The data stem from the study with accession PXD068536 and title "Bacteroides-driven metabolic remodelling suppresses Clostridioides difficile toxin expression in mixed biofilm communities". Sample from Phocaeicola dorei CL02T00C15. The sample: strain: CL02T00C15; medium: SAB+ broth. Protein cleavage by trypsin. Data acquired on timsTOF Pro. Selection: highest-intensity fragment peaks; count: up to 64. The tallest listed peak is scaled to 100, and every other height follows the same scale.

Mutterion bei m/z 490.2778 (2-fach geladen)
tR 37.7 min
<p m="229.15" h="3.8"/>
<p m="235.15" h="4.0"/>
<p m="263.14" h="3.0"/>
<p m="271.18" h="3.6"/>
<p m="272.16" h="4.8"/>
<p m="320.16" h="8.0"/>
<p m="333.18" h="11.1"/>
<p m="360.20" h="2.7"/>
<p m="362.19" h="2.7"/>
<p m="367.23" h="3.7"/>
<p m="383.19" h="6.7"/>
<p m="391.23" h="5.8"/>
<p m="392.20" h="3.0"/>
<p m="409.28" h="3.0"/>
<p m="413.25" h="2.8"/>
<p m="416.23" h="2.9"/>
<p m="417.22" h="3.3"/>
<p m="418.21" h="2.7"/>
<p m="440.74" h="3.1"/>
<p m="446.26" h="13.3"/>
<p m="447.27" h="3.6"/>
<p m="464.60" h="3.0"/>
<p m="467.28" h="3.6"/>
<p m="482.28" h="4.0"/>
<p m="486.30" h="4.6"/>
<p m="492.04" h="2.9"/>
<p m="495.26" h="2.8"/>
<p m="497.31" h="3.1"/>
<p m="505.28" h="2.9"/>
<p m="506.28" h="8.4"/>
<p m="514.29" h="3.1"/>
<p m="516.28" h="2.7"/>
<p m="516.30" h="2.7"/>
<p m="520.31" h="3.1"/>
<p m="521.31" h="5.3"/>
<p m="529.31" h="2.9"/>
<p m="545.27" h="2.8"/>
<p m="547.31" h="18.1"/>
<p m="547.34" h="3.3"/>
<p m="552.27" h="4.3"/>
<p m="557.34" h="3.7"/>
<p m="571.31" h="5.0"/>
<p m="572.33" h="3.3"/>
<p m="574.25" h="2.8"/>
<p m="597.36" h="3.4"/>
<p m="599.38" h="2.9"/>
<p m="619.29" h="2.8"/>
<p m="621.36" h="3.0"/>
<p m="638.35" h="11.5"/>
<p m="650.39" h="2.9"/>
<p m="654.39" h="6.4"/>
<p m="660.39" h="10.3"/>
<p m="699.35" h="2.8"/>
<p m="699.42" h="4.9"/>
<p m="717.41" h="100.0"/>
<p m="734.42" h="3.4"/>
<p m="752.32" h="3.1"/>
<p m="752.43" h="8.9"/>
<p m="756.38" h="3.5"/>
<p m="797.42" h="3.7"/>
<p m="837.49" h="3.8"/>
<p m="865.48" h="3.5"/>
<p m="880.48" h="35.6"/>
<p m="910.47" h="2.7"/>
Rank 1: VYGLTLEGK
Chance of being right: 0.99
Theoretical neutral mass: 978.5386 Da
Explained intensity: 53%
Bonds covered: 6 of 8
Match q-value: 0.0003
Residues the ladder does not order: E7-K9
Fragment assignments: y3 (333.18) | y4 (446.26) | y5 (547.31) | y6 (660.39) | y7 (717.41) | y8 (880.48) | y8²⁺ (440.74) | b2 (263.14) | b3 (320.16) | y5-H2O (529.31) | y7-H2O (699.42) | b5-H2O (516.28) | a2 (235.15) | internal GLT (272.16)